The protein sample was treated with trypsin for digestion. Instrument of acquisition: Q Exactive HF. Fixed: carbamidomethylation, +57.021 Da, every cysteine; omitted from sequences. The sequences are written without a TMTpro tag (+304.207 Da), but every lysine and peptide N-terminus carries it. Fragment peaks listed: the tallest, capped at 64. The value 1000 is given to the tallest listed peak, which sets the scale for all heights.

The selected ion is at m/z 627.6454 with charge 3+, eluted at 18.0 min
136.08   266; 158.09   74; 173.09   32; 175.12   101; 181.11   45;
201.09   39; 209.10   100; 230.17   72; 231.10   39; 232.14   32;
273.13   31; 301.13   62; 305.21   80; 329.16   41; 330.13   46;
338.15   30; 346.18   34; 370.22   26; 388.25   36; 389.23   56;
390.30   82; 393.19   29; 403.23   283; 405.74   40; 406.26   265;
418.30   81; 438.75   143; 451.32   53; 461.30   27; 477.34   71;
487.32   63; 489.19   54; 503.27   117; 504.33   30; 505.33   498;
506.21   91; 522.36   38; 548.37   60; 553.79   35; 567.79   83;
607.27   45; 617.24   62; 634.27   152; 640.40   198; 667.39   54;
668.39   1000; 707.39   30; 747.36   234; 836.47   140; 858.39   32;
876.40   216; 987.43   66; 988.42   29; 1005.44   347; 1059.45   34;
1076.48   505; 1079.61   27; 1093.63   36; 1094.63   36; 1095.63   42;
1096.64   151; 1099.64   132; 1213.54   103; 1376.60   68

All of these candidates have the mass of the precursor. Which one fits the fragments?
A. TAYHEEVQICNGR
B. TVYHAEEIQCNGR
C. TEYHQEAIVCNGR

B, that is, TVYHAEEIQCNGR.

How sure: firm, 99%
Peak assignments: 136.08 Y immonium, 158.09 y1-NH3, 173.09 internal-AE-CO, 175.12 y1, 181.11 internal-HA-CO, 201.09 internal-AE, 209.10 internal-HA, 232.14 y2, 273.13 internal-YH-CO, 301.13 internal-YH, 305.21 whole tag, 329.16 y3-NH3, 330.13 internal-AEE, 338.15 internal-HAE, 346.18 y3, 403.23 b4++, 406.26 b1, 438.75 b5++, 477.34 a2, 487.32 b2-H2O, 489.19 y4-NH3, 503.27 b6++, 505.33 b2, 506.21 y4, 567.79 b7++, 607.27 y10++, 617.24 y5-NH3, 634.27 y5, 640.40 a3, 668.39 b3, 747.36 y6, 858.39 y7-H2O, 876.40 y7, 987.43 y8-H2O, 988.42 y8-NH3, 1005.44 y8, 1059.45 y9-NH3, 1076.48 y9, 1213.54 y10, 1376.60 y11